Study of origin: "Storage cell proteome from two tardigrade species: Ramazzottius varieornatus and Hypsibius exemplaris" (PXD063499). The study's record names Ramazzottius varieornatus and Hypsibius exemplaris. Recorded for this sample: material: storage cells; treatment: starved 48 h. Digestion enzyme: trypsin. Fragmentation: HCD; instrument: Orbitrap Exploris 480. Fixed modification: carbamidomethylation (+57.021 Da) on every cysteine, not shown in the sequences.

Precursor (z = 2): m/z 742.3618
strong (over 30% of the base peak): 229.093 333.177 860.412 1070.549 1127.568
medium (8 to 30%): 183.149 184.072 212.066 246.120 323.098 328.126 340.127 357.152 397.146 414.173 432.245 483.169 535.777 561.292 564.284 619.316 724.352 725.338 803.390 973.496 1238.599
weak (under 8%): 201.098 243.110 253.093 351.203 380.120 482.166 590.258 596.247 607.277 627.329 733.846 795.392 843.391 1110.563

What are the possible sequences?
NNQGPIGNQEVGEK
Match probability: 99%
Other possibilities: nothing close

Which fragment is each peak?
a2 201.098
b2-NH3 212.066
b2 229.093
internal-NQ 243.110
y3 333.177
b3-NH3 340.127
b3 357.152
b4-NH3 397.146
b4 414.173
y4 432.245
y10++ 535.777
y5 561.292
y11++ 564.284
b6-NH3 607.277
y12-H2O++ 619.316
precursor-NH3++ 733.846
y7 803.390
y8-NH3 843.391
y8 860.412
y9 973.496
y10 1070.549
y11 1127.568
y12-NH3 1238.599